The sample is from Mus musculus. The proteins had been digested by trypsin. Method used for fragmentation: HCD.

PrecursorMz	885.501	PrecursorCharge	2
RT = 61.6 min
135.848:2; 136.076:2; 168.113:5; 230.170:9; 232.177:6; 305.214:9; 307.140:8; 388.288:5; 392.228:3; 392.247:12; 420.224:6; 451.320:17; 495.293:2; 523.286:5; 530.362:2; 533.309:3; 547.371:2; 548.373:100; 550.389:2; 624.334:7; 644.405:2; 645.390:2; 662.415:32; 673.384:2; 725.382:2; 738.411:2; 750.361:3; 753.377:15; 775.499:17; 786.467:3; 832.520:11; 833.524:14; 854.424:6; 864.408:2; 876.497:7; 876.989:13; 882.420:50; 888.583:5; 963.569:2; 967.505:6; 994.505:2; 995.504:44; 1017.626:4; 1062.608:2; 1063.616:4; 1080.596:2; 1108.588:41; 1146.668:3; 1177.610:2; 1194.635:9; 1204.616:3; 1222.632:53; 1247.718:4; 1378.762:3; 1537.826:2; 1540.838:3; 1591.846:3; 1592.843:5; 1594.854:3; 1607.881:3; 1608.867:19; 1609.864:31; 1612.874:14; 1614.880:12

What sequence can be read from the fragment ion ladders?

Precursor: m/z 885.501; charge: 2+; neutral mass: 1768.987 Da.

y ions in order from the C-terminus, measured from water plus a proton (19.018):
y1 451.320: +432.302 = K(+304.21)
y2 548.373: +97.053 = P
y3 662.415: +114.042 = N
y4 775.499: +113.084 = L/I
y5 888.583: +113.084 = L/I
y6 1017.626: +129.043 = E
y7 1146.668: +129.042 = E
y8 1247.718: +101.050 = T
y9 1378.762: +131.044 = M
From the last y ion up to MH+: 391.23 = S with the terminal +304.21

b-ion ladder, read starting at the N-terminus, from a single proton (1.007):
b1 392.247: +391.240 = S with the terminal +304.21
b2 523.286: +131.039 = M
b3 624.334: +101.048 = T
b4 753.377: +129.043 = E
b5 882.420: +129.043 = E
b6 995.504: +113.084 = L/I
b7 1108.588: +113.084 = L/I
b8 1222.632: +114.044 = N
Whole peptide (MH+, less water) minus the last b ion: 529.35 = a gap that fits K(+304.21) + P (order open)

For the matched peptide, (tmtpro)-SMTEEILNPK(tmtpro), the calculated mass is 1768.989 Da. These steps cannot tell L from I.

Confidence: 99%
Matched peaks:
intact tag	305.214
b1	392.247
y1	451.320
a2	495.293
b2	523.286
y2-H2O	530.362
y2	548.373
b3	624.334
y3-H2O	644.405
y3-NH3	645.390
y3	662.415
a4	725.382
b4	753.377
y4	775.499
a5	854.424
b5-H2O	864.408
prec-H2O²⁺	876.497
prec-NH3²⁺	876.989
b5	882.420
y5	888.583
a6	967.505
b6	995.504
y6	1017.626
a7	1080.596
b7	1108.588
y7	1146.668
a8	1194.635
b8-H2O	1204.616
b8	1222.632
y8	1247.718
y9	1378.762